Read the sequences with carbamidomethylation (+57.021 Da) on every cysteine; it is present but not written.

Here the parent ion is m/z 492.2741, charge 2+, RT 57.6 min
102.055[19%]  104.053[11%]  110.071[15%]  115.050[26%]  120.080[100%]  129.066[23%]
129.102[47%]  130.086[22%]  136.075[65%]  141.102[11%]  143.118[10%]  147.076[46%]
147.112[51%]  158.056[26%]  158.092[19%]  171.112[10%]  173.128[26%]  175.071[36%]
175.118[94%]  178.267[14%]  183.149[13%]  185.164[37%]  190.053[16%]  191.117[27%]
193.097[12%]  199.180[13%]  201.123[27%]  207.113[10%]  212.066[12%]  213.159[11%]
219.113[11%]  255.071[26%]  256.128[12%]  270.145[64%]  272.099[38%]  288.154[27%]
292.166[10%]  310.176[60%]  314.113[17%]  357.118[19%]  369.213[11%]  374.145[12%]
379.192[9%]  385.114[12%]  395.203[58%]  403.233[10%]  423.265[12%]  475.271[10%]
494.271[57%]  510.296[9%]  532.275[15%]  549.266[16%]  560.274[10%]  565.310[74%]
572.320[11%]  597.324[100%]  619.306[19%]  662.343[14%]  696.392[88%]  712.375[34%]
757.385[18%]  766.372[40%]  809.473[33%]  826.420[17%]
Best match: SSLVSSLYK
Certainty: 0.99
Alternative assignments: n/a
PTMs: none
Formula: C44H74N10O15
Share of listed intensity explained: 37%
Cleavages seen: 7 of 8
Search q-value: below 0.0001
Organism: Homo sapiens
Precursor neutral mass: 982.534 Da
Ion assignments:
| m/z | ion |
|---|---|
| 129.102 | y1-H2O |
| 130.086 | y1-NH3 |
| 136.075 | imm. Y |
| 147.076 | a2 |
| 147.112 | y1 |
| 175.071 | b2 |
| 270.145 | b3-H2O |
| 288.154 | b3 |
| 292.166 | y2-H2O |
| 310.176 | y2 |
| 369.213 | b4-H2O |
| 423.265 | y3 |
| 510.296 | y4 |
| 597.324 | y5 |
| 696.392 | y6 |
| 809.473 | y7 |

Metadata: Derived from Homo sapiens. Sample conditions: strain: OSU-CLL; material: cells; treatment: alkyne-tagged analog 19; time: 2 h; extract: click-chemistry biotin azide streptavidin pull-down, tryptic digest. Proteolytic enzyme: trypsin. Instrument: Orbitrap Fusion Lumos, HCD.